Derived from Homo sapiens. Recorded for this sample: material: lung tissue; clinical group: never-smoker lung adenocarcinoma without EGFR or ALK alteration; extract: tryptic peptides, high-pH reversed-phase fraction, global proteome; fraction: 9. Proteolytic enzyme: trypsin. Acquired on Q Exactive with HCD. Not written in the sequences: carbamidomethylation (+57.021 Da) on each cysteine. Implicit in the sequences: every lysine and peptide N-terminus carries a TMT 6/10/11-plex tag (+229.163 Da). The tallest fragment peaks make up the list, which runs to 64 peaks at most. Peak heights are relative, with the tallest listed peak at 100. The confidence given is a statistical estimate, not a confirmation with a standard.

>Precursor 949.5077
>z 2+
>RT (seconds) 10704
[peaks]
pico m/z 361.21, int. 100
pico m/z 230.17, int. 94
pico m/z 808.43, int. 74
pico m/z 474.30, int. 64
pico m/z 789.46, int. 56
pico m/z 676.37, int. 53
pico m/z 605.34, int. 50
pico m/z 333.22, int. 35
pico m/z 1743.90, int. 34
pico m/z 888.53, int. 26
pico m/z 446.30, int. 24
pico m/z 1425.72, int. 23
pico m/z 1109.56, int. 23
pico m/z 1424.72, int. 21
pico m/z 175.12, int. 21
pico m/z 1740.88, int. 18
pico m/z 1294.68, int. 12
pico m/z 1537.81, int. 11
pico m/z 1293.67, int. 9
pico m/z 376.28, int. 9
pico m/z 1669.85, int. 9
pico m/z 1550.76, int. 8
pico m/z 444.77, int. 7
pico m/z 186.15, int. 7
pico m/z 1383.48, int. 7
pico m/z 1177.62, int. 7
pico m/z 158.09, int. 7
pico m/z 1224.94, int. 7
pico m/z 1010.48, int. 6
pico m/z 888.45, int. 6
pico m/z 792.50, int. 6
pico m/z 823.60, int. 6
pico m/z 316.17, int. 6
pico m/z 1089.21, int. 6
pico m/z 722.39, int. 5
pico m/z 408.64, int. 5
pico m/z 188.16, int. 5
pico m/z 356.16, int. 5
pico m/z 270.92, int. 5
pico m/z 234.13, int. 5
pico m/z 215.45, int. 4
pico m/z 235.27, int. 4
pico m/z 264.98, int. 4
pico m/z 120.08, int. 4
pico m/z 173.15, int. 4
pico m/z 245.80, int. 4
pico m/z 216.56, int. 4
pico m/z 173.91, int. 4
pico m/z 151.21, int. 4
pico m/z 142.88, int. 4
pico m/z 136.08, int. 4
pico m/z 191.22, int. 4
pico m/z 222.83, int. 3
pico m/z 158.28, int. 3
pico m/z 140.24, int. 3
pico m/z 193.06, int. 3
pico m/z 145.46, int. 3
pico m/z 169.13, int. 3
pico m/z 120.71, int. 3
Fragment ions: Imm-F 120.08; y1-NH3 158.09; y1 175.12; tag ion 230.17; internal IMA 316.17; a1 333.22; b1 361.21; a2 446.30; b2 474.30; b3 605.34; b4 676.37; b5 789.46; y7 808.43; b6 888.53; y9 1010.48; y10 1109.56; b9 1177.62; y13 1424.72; y13 M+1 1425.72; y14 1537.81
Top candidate: MIMALVSDSALFNTR
ID confidence: 0.99
PTMs: only the fixed ones
Molecular formula: C80[13C]4H141N20[15N]O24S2
Intensity explained: 74%
Bond coverage: 9 of 14
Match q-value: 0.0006
Protein: Cytosolic phospholipase A2 (PLA2G4A, P47712)
Location: 468-482
Organism: Homo sapiens